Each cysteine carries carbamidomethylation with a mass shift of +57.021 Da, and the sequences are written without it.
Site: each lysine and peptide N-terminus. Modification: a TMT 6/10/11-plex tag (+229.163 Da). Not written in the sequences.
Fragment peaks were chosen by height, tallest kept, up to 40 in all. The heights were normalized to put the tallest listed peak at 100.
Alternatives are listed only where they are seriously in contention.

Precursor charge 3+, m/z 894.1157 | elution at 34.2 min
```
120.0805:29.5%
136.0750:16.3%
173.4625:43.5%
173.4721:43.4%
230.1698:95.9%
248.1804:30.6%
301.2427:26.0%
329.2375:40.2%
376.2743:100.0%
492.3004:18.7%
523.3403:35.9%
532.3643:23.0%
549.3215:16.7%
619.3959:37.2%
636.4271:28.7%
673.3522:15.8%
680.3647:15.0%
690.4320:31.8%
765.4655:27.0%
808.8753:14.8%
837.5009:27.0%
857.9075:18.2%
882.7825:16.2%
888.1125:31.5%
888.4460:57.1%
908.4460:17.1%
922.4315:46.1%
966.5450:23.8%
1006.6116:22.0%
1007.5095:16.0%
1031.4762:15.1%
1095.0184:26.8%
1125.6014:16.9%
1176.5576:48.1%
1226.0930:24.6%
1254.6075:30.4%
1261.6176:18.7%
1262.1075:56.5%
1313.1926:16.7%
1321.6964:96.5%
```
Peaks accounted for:
* 120.0805 = F immonium
* 136.0750 = Y immonium
* 230.1698 = cleaved tag
* 301.2427 = a1
* 329.2375 = b1
* 376.2743 = y1
* 492.3004 = b2
* 532.3643 = y3
* 549.3215 = b3
* 619.3959 = y4
* 680.3647 = b4
* 690.4320 = y5
* 837.5009 = y6
* 888.1125 = p-18(3+)
* 888.4460 = p-17(3+)
* 908.4460 = b6
* 966.5450 = y7
* 1007.5095 = b7
* 1095.0184 = y18(2+)
* 1176.5576 = y19(2+)
Top hit: VYGMNNVQAEELVEFASGVK, carrying a calcium ion in place of two protons (+37.947 Da) at an undetermined site
Conf.: 90%
Organism: Chaetomium thermophilum

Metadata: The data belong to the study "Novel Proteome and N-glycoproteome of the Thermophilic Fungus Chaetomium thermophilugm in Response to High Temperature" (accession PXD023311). Sample origin: Thermochaetoides thermophila. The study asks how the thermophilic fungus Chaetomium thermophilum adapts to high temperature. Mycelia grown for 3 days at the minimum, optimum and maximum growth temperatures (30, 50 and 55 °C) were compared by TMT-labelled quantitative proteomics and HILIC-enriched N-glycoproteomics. The sample: strain: CGMCC 3.17990; material: mycelium; medium: CCM medium; time: 3 days growth; temperature: 30, 50 and 55 °C mixed in one TMT set; fraction: 4. The protein sample was treated with trypsin for digestion. Fragmentation was carried out by HCD, with Q Exactive Plus as the instrument.